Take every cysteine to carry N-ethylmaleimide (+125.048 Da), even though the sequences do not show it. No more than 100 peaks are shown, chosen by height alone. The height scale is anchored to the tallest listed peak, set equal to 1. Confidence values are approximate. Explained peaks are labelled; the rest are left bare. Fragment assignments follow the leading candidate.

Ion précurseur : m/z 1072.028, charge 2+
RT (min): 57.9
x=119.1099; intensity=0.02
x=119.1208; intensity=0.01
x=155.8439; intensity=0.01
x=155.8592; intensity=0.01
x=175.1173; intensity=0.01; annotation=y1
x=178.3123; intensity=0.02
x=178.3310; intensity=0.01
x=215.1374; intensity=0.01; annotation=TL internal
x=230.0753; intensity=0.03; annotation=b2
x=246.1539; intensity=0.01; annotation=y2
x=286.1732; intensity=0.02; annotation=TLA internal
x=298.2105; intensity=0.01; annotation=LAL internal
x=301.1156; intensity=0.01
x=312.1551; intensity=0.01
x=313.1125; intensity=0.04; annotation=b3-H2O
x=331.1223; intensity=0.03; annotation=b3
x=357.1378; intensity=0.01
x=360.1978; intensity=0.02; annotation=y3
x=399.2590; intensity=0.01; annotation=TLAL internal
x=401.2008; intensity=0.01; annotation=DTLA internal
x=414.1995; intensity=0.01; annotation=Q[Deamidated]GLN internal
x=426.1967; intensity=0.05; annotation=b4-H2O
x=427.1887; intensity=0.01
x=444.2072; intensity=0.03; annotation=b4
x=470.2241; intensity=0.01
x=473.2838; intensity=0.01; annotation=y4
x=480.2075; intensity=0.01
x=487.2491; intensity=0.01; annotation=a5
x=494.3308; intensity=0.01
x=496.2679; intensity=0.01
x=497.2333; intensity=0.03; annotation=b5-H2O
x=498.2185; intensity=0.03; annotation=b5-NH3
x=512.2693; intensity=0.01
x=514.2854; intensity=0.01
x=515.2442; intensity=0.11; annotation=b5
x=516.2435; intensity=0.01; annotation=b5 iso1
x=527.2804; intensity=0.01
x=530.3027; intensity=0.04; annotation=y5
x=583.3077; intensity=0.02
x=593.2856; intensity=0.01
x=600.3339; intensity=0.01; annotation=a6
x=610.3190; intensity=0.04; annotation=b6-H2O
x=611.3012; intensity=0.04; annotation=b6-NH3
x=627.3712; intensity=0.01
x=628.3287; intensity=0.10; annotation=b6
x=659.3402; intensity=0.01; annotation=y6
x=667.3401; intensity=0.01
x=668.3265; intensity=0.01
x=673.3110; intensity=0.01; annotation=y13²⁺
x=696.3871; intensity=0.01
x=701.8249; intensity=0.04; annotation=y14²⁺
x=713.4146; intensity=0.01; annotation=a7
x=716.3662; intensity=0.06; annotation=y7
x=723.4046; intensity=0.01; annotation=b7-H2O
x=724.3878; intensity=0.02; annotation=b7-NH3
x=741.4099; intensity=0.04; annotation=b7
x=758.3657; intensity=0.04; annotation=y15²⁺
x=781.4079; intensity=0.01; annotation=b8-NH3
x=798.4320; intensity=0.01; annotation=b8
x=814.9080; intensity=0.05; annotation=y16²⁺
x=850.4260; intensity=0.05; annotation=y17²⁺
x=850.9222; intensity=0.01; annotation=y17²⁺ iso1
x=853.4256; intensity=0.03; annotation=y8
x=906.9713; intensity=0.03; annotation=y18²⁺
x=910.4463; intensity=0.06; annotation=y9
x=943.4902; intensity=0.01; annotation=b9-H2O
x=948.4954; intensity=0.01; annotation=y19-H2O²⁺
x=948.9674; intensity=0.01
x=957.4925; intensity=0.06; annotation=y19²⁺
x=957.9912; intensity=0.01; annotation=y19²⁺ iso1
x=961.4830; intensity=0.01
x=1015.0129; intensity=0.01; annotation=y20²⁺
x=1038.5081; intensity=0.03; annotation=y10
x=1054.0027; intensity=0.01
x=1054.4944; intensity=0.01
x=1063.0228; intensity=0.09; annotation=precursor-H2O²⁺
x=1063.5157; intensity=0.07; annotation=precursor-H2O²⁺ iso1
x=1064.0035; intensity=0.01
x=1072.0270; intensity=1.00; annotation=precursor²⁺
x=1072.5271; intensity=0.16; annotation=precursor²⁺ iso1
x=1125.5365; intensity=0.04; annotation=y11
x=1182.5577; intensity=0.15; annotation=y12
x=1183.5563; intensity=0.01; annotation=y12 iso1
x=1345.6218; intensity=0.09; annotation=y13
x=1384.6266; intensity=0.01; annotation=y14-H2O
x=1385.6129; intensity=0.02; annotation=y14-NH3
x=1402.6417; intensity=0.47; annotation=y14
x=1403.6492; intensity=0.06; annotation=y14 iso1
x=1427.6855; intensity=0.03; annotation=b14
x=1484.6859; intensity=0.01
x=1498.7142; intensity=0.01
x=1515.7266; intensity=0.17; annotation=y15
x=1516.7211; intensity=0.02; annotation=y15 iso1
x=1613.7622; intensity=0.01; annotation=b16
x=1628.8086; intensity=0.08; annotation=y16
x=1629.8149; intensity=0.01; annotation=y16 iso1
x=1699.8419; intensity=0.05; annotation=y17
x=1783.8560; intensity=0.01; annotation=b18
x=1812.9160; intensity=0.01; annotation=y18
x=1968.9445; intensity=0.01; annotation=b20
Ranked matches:
* NDTLALIGYGSQGHGQ[Deamidated]GLNAR, 0.99
Modified residues: deamidation on Q16; Formula: C90H143N29O32; Theoretical neutral mass: 2142.0454 Da; Matched intensity: 93%; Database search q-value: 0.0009; Residues whose order the peaks leave open: none

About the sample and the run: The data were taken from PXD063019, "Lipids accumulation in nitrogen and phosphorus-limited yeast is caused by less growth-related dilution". Species in the dataset: Yarrowia lipolytica and Rhodotorula toruloides. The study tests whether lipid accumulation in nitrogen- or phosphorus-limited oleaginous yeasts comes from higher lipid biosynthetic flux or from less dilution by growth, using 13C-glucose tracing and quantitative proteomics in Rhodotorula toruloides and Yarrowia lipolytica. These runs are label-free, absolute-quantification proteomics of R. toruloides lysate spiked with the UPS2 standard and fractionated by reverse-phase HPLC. Conditions of this sample: strain: IFO0880; material: cells; method: label-free data-dependent acquisition, Orbitrap Fusion Lumos. The sample was digested using trypsin. Fragmentation technique: HCD.